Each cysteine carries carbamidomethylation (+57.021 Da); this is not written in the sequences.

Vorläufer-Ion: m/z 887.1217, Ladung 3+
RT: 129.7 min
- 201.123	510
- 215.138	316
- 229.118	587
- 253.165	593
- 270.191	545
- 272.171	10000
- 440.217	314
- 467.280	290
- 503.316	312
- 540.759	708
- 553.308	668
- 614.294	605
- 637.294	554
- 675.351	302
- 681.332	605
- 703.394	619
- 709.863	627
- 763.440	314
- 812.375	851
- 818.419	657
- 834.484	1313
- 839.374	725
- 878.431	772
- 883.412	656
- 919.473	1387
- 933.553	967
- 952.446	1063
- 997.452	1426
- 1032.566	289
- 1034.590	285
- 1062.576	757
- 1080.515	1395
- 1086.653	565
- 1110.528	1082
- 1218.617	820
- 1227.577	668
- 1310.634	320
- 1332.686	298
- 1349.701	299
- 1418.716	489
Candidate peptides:
- IRPGEPLAVESAESLINAMFFDPR (confidence 99%)
Theoretical neutral mass: 2658.3476 Da
Precursor mass error: -1.6 ppm
Explained intensity: 67%
Backbone bonds with an ion: 13 of 23
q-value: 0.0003
Residues whose order the peaks leave open: I1-R2, P3-E5, P6-L7, S11-E13, S14-L15, F20-D22, P23-R24
Fragment matches:
- 201.123	510 (internal-SL)
- 215.138	316 (?)
- 229.118	587 (internal-VE)
- 253.165	593 (b2-NH3)
- 270.191	545 (b2)
- 272.171	10000 (y2)
- 440.217	314 (?)
- 467.280	290 (b9²⁺)
- 503.316	312 (?)
- 540.759	708 (?)
- 553.308	668 (b5)
- 614.294	605 (?)
- 637.294	554 (?)
- 675.351	302 (b13²⁺)
- 681.332	605 (y5)
- 703.394	619 (?)
- 709.863	627 (b14-H2O²⁺)
- 763.440	314 (b7)
- 812.375	851 (y6)
- 818.419	657 (?)
- 834.484	1313 (b8)
- 839.374	725 (?)
- 878.431	772 (?)
- 883.412	656 (y7)
- 919.473	1387 (?)
- 933.553	967 (b9)
- 952.446	1063 (?)
- 997.452	1426 (y8)
- 1032.566	289 (?)
- 1034.590	285 (a10)
- 1062.576	757 (b10)
- 1080.515	1395 (?)
- 1086.653	565 (?)
- 1110.528	1082 (y9)
- 1218.617	820 (?)
- 1227.577	668 (?)
- 1310.634	320 (y11)
- 1332.686	298 (b13-NH3)
- 1349.701	299 (b13)
- 1418.716	489 (b14-H2O)

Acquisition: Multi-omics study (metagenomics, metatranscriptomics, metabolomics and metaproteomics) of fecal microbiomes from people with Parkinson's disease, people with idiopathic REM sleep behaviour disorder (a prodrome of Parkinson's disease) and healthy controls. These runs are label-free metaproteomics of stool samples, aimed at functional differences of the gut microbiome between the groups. Recorded for this sample: organism: human gut metagenome; material: feces. The peptides result from digestion with trypsin. The spectra were recorded on Q Exactive HF.